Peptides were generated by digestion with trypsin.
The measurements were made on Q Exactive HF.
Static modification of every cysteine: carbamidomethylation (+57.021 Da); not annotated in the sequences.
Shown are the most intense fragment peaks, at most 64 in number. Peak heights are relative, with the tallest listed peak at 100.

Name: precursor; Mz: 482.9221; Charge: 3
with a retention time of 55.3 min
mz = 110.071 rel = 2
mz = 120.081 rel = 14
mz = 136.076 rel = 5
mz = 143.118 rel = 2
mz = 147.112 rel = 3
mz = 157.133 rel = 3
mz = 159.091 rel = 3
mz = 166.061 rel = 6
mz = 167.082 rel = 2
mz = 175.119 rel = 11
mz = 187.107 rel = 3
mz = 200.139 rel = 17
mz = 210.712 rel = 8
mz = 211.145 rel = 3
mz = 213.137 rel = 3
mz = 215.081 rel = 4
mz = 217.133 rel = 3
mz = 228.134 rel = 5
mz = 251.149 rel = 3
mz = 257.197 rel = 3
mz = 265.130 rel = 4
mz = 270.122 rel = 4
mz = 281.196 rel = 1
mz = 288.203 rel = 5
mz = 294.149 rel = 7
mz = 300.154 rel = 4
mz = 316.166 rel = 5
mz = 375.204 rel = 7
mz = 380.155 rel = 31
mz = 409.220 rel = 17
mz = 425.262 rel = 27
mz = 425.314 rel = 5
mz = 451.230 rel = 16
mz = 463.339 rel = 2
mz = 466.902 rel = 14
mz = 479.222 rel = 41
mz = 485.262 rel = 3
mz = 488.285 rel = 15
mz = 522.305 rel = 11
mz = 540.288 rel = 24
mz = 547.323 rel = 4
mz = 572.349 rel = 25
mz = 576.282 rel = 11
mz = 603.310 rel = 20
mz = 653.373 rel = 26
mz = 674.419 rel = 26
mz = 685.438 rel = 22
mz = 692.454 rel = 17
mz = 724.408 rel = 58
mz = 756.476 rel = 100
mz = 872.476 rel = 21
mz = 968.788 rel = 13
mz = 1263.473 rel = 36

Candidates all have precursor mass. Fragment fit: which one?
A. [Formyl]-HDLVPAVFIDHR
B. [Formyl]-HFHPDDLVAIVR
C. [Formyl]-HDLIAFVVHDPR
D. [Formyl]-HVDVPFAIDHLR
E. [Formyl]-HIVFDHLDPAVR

D

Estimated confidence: fairly confident, 85%
Ion assignments: 175.119 -> y1; 288.203 -> y2; 425.262 -> y3; 213.137 -> y3++; 540.288 -> y4; 653.373 -> y5; 724.408 -> y6; 166.061 -> b1; 265.130 -> b2; 380.155 -> b3; 479.222 -> b4; 576.282 -> b5; 451.230 -> a4; 300.154 -> int(AID); 316.166 -> int(PFA); 110.071 -> imm H; 120.081 -> imm F